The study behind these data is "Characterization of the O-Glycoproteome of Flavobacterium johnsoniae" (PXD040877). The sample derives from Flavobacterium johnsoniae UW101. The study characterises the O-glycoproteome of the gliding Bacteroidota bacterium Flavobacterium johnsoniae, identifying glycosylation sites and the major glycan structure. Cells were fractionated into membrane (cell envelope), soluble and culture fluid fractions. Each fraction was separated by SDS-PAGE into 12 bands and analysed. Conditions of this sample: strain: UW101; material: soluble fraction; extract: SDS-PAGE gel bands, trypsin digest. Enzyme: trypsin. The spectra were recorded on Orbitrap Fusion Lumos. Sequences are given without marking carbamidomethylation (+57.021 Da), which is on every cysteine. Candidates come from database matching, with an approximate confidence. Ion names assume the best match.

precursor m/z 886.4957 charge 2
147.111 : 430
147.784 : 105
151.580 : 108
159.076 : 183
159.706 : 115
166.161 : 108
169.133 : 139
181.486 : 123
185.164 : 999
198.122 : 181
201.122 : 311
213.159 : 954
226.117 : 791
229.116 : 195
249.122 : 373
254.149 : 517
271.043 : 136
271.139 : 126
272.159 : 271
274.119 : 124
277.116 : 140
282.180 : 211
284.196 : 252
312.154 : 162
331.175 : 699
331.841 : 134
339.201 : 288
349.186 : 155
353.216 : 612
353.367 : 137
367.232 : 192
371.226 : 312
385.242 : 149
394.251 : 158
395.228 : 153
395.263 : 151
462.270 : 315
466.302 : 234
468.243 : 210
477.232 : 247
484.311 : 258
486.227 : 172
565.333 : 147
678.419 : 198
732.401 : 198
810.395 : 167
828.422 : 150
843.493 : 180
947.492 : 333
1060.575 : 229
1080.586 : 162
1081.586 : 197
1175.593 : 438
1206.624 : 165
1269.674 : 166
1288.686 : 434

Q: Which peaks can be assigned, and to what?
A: 147.111 y1 +K; 349.186 y2 +W(+15.99); 462.270 y3 +L; 732.401 y6 +GNV; 947.492 y8 +NT; 1060.575 y9 +L; 1175.593 y10 +D; 1288.686 y11 +I; 213.159 b2 +VI; 284.196 b3 +A; 371.226 b4 +S; 484.311 b5 +L; 331.175 y2-H2O; 353.216 b4-H2O; 466.302 b5-H2O; 1080.586 b11-NH3; 185.164 a2; 159.076 int AS; 201.122 int SL; 229.116 int ID; 254.149 int IAS-H2O; 271.139 int GNV; 272.159 int IAS; 385.242 int IASL; 1081.586 b11-NH3+i

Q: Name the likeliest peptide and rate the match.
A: VIASLIDLNTGNVLW(+15.99)K
Assignment confidence: 90%